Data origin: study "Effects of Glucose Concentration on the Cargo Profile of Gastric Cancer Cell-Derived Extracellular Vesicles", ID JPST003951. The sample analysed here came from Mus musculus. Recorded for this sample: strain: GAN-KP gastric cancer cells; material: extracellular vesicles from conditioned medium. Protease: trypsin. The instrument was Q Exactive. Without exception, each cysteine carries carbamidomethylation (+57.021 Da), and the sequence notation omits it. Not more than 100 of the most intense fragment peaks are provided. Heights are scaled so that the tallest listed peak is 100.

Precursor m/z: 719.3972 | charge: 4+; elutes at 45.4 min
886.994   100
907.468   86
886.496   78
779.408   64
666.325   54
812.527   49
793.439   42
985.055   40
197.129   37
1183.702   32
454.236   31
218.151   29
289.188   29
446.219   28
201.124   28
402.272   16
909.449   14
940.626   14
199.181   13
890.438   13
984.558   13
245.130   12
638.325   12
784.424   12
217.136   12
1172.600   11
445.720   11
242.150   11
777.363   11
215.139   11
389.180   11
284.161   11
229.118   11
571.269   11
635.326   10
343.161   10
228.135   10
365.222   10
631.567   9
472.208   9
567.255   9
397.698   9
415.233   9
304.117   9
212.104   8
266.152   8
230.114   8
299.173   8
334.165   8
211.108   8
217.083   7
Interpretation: LSDGHGVLQPVSVSSEVNEKPSLLLAAK (prob. 90%)
Mods: none | Molecular formula: C126H212N34O42 | Calculated monoisotopic mass: 2873.5498 Da | Matched intensity: 76% | Bond coverage: 13 of 27 | Protein: Protein mono-ADP-ribosyltransferase PARP4 (Parp4, E9PYK3) | Residues: 1228-1255 | Protein's organism: Mus musculus | Order taken from the database: L1-S2, D3-G6, P10-V11, S12-V13, S14-V17, N18-E19, P21-L24, A27-K28
Interpreted peaks: {"197.13": "int. PV", "201.12": "b2", "211.11": "int. EV-H2O", "217.08": "int. SE", "218.15": "y2", "229.12": "int. EV", "242.15": "int. LQ", "266.15": "int. PVS-H2O", "284.16": "int. PVS", "289.19": "y3", "304.12": "int. SSE", "343.16": "int. EVN", "402.27": "y4", "445.72": "b9-NH3++", "454.24": "b9++", "472.21": "int. EVNE", "567.26": "b6", "638.33": "a7", "666.33": "b7", "779.41": "b8", "793.44": "y15++", "812.53": "y8", "886.50": "y17++", "886.99": "y17++ M+1", "890.44": "b9-NH3", "907.47": "b9", "940.63": "y9", "984.56": "y19++", "1172.60": "b12-H2O", "1183.70": "y11"}